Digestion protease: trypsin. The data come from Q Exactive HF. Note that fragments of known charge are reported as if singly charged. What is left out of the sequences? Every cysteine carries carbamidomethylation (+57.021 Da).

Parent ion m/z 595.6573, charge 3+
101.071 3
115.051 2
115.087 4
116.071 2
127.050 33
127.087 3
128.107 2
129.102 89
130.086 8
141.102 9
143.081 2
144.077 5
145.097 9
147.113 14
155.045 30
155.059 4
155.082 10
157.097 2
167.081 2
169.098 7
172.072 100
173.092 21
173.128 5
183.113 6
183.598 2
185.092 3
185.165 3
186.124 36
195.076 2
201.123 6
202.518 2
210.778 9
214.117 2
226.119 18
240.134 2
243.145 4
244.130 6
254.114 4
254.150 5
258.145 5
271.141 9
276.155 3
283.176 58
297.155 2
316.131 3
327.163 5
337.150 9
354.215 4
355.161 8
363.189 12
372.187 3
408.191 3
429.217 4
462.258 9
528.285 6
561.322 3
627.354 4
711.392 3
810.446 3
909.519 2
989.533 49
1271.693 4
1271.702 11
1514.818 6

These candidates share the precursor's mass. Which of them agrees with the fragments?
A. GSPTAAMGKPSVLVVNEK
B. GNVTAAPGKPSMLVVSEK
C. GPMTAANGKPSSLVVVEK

Best fit: B
Per candidate, the matched b and y ions number 2 for A, 11 for B and 3 for C.

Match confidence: almost certain, 99%
Identified fragments:
- internal AA-CO, 115.087
- internal PG-CO, 127.087
- y(1)-H2O, 129.102
- y(1)-NH3, 130.086
- internal AP-CO, 141.102
- internal AA, 143.081
- a(2), 144.077
- y(1), 147.113
- b(2)-NH3, 155.045
- internal PG, 155.082
- internal PS-CO, 157.097
- internal PS-H2O, 167.081
- internal AP, 169.098
- b(2), 172.072
- y(3)-H2O 2+, 173.092
- internal VT-CO, 173.128
- internal VT-H2O, 183.113
- internal PS, 185.092
- internal GK, 186.124
- internal VT, 201.123
- internal NV, 214.117
- internal APG, 226.119
- internal AAP, 240.134
- a(3), 243.145
- internal TAA, 244.130
- b(3)-NH3, 254.114
- y(2)-H2O, 258.145
- b(3), 271.141
- y(2), 276.155
- internal PGK, 283.176
- internal AAPG, 297.155
- internal PSM, 316.131
- internal APGK, 354.215
- b(4)-NH3, 355.161
- y(3), 363.189
- b(4), 372.187
- internal PSML, 429.217
- y(4), 462.258
- internal PSMLV, 528.285
- y(5), 561.322
- y(12)-H2O 2+, 627.354
- y(9), 989.533
- y(12), 1271.702
- y(15), 1514.818